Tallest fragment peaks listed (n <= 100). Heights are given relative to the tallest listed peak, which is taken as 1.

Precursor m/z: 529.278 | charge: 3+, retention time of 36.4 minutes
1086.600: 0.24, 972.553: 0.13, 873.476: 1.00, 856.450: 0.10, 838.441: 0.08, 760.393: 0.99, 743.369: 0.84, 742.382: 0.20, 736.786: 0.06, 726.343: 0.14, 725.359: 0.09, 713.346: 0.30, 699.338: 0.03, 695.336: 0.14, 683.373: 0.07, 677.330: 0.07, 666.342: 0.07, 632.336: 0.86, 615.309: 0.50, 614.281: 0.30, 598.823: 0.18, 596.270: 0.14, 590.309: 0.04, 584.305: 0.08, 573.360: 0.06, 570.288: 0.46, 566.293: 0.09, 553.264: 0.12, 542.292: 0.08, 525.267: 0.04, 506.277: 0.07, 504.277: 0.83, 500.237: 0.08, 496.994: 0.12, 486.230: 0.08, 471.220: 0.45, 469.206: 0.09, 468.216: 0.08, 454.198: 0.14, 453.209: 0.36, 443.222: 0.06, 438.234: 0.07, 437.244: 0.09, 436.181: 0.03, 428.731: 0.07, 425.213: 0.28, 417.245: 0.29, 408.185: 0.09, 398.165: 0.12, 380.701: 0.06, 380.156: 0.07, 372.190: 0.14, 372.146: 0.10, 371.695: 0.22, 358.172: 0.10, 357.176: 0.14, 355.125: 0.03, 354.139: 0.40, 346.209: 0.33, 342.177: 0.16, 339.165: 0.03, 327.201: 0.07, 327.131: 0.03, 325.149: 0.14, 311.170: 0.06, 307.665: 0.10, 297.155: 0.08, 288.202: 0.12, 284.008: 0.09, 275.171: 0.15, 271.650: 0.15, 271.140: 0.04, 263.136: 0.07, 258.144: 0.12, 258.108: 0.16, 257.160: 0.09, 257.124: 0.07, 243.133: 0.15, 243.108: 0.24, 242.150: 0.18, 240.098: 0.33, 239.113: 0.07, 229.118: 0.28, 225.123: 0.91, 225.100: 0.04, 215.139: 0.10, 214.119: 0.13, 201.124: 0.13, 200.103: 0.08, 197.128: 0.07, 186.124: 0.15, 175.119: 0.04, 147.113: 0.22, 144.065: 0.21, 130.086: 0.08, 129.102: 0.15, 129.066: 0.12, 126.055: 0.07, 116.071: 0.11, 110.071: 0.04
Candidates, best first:
  (ac)-TVEQNVLQQSAAQK - almost certain
Modified residues: acetylation on the N-terminus; Molecular formula: C66H112N20O25; Calculated monoisotopic mass: 1584.8107 Da; Matched intensity: 73%; From protein: Ubiquitin carboxyl-terminal hydrolase 25 (USP25, Q9UHP3); Residues: 2-15; Taxon: Homo sapiens; Neutral mass: 1584.812 Da
Assignments: a1 116.071, y1-H2O 129.102, y1-NH3 130.086, b1 144.065, y1 147.113, internal NV-CO 186.124, internal AQ 200.103, internal VE-CO 201.124, internal NV 214.119, a2 215.139, b2-H2O 225.123, internal VE 229.118, internal EQ-H2O 240.098, internal LQ 242.150, internal QN 243.108, b2 243.133, internal QQ 257.124, y2-H2O 257.160, internal EQ 258.108, y2-NH3 258.144, internal AAQ 271.140, y2 275.171, y6-H2O++ 307.665, internal NVL 327.201, internal VEQ-H2O 339.165, internal QNV 342.177, y3 346.209, internal VEQ 357.176, internal QSAA 358.172, y7-H2O++ 371.695, y7-NH3++ 372.190, y7++ 380.701, y4 417.245, y8-NH3++ 428.731, y8++ 437.244, internal VEQN 471.220, b4 500.237, y5 504.277, b5-H2O 596.270, y11-H2O++ 598.823, b5 614.281, y6-NH3 615.309, y6 632.336, b6-H2O 695.336, b6 713.346, y7-H2O 742.382, y7-NH3 743.369, y7 760.393, y8-NH3 856.450, y8 873.476, y9 972.553, y10 1086.600

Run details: The biological material was derived from Homo sapiens. Proteolysis was carried out with trypsin. Ion dissociation was performed by HCD.